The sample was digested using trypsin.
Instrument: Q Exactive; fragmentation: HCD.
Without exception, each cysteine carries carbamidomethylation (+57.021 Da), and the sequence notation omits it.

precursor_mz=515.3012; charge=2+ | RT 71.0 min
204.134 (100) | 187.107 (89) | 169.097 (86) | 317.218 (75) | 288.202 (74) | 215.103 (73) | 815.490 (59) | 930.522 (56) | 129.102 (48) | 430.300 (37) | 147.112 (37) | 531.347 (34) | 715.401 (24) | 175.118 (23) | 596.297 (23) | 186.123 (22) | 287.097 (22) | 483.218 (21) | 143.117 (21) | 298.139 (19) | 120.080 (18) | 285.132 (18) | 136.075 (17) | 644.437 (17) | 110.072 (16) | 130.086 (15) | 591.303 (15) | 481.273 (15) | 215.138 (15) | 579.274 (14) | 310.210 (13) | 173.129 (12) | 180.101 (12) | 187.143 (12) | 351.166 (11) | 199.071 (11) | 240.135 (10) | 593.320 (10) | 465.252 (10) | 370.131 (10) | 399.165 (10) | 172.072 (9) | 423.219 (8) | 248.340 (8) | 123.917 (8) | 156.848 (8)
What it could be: {"VDGNLTLLGK": "99%"}
Precursor error: +1.2 ppm; Intensity explained: 57%; Bonds covered: 8 of 9; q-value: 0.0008; Neutral mass: 1028.588 Da
Annotated peaks:
m/z 129.102: y1-H2O
m/z 130.086: y1-NH3
m/z 147.112: y1
m/z 172.072: internal-GN
m/z 186.123: y2-H2O
m/z 187.107: a2
m/z 187.143: internal-LT-CO
m/z 204.134: y2
m/z 215.103: b2
m/z 215.138: internal-LT
m/z 287.097: internal-DGN
m/z 317.218: y3
m/z 430.300: y4
m/z 531.347: y5
m/z 644.437: y6
m/z 815.490: y8
m/z 930.522: y9